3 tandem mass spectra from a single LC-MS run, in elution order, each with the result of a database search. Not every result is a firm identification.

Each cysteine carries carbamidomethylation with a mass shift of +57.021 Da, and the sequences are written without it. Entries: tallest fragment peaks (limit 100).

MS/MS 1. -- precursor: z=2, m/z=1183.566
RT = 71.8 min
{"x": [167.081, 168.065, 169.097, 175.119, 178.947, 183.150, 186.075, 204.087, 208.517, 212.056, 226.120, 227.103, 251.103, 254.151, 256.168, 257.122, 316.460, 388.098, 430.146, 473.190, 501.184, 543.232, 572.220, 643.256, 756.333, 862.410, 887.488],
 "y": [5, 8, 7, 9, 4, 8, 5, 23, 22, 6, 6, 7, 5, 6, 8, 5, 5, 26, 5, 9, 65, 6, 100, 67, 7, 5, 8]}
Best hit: none found
Neutral mass: 2365.117 Da

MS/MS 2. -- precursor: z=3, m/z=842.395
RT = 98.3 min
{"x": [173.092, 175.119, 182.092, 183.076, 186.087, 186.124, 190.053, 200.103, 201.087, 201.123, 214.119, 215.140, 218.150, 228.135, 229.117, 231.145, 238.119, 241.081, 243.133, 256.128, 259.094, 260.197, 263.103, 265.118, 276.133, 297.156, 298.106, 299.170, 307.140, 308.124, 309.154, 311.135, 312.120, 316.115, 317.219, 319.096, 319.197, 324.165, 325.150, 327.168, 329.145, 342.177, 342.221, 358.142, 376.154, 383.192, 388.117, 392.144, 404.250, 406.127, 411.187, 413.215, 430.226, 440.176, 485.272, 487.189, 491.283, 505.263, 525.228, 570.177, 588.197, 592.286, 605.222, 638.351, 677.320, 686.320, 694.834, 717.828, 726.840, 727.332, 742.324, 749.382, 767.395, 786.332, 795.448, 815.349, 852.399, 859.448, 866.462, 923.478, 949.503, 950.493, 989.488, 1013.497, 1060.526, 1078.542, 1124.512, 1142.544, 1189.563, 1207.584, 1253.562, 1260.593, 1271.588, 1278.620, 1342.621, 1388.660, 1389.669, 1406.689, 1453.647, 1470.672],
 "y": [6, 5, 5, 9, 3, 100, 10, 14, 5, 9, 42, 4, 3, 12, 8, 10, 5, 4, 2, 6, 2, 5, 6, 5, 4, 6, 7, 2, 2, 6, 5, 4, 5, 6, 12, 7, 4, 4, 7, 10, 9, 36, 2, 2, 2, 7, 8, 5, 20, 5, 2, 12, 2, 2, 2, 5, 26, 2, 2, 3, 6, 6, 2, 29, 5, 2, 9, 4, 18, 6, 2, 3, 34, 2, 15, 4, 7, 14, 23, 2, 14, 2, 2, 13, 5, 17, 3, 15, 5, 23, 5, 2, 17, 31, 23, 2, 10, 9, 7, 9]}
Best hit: unknown
Neutral mass: 2524.163 Da
Several fragments fit a peptide of similar m/z: NVQAEEM[+15.9949]VEFSSGLK/2 at m/z 842.40, with b2+ 214.119, y2+ 260.197, y3+ 317.219, b3+ 342.177, y4+ 404.250, b4+ 413.215, y5+ 491.283, y6+ 638.351, y7+ 767.395, y8+ 866.462, y9+ 1013.497, y10+ 1142.544, y11+ 1271.588, y12+ 1342.621, y13+ 1470.672

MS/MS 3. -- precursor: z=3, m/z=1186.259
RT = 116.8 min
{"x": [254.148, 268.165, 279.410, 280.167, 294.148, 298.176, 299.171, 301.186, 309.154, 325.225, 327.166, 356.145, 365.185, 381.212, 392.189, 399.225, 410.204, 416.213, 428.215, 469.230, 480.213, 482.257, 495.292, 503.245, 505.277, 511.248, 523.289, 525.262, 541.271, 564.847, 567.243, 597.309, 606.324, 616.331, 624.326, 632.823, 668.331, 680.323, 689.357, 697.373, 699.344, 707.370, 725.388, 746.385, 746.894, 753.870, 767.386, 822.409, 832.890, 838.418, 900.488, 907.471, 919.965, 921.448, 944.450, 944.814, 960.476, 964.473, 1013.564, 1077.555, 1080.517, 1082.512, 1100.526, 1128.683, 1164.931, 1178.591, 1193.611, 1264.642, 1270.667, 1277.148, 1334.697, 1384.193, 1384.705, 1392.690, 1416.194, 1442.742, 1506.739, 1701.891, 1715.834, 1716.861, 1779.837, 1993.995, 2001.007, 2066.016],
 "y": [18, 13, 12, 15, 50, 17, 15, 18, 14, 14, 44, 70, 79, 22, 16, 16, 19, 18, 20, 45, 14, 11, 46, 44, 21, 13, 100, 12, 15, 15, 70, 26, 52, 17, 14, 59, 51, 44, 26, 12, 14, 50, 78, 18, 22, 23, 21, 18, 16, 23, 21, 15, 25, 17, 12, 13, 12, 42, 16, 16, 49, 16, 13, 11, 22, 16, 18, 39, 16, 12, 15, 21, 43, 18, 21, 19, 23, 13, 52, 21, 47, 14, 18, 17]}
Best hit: not identified
Neutral mass: 3555.755 Da

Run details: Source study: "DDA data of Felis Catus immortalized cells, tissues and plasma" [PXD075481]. The sample comes from Felis catus. The sample: material: brain tissue; health: healthy. Protein cleavage by trypsin. For these measurements the instrument was Q Exactive HF and fragmentation was done by HCD.